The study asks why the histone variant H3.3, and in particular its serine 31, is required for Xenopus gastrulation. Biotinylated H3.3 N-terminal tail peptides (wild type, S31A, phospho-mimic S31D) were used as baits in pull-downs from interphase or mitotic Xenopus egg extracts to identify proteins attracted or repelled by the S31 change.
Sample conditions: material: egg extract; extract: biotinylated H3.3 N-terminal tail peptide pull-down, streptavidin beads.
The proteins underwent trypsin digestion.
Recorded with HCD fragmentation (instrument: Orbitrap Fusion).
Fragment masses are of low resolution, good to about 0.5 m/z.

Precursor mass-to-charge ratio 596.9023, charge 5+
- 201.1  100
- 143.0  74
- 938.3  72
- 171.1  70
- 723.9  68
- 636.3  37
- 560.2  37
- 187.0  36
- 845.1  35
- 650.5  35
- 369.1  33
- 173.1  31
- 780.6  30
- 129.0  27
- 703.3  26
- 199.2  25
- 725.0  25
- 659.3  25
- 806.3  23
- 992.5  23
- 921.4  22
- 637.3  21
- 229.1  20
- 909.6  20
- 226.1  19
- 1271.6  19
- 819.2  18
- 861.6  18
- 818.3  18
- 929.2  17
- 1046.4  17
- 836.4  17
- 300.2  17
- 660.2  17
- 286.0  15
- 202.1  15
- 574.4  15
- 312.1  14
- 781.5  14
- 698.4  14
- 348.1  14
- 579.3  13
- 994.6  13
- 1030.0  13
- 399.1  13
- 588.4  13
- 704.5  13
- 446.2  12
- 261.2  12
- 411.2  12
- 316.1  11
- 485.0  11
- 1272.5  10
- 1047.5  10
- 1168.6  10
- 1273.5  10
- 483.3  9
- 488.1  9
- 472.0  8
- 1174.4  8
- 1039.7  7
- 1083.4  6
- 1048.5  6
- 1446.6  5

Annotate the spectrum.
y2+ = 312.1, y3+ = 411.2, y4+ = 574.4, y5+ = 703.3, y6+ = 818.3, y8+ = 1046.4, y9+ = 1174.4, y10+ = 1271.6, y10++ = 636.3, y15++ = 938.3, y16+++ = 659.3, y19+++ = 780.6, y21+++ = 861.6, b2+ = 171.1, b3+ = 286.0, b4+ = 399.1, b14++ = 806.3, a2+ = 143.0, y8+ isotope = 1047.5, y10+ isotope = 1272.5

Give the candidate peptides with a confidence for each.
GLDIENVQHVINYDVPKEVDEYVHR
Conf.: 0.99
Alternative assignments: n/a

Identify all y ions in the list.
y2, y3, y4, y5, y6, y8, y9, y10, y15, y16, y19 and y21.